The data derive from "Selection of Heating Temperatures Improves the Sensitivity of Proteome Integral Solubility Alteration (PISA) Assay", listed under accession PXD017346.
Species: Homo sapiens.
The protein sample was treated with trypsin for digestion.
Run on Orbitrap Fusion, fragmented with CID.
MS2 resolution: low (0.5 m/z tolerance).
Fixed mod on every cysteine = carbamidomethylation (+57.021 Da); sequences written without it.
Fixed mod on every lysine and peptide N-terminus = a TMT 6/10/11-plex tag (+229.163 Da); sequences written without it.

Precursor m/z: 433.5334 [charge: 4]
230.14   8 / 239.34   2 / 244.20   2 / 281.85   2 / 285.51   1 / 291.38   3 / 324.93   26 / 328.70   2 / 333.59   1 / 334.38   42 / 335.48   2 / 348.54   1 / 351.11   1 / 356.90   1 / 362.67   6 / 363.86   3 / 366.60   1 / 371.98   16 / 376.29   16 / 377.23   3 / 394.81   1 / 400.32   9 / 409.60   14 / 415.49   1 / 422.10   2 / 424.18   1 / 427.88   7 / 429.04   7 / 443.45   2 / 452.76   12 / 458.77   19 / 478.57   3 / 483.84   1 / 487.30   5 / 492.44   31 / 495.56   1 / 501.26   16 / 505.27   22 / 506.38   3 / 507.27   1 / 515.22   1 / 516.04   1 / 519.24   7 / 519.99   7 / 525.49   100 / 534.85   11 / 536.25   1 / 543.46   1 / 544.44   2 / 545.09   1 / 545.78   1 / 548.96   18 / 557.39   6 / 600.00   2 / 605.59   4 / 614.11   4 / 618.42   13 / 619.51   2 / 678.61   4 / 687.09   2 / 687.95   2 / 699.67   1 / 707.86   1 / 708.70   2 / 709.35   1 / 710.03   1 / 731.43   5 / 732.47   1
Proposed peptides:
- ERQKLLEK (leaning)
- RKQEILEK (doubtful)
Precursor neutral mass: 1730.104 Da
Ions assigned for the leading candidate: 376.29 [y1] | 505.27 [y2] | 618.42 [y3] | 731.43 [y4] | 687.09 [y7++] | 501.26 [b4++] | 334.38 [b4+++] | 557.39 [b5++] | 371.98 [b5+++] | 614.11 [b6++] | 409.60 [b6+++] | 377.23 [y1 isotope] | 506.38 [y2 isotope] | 619.51 [y3 isotope] | 732.47 [y4 isotope]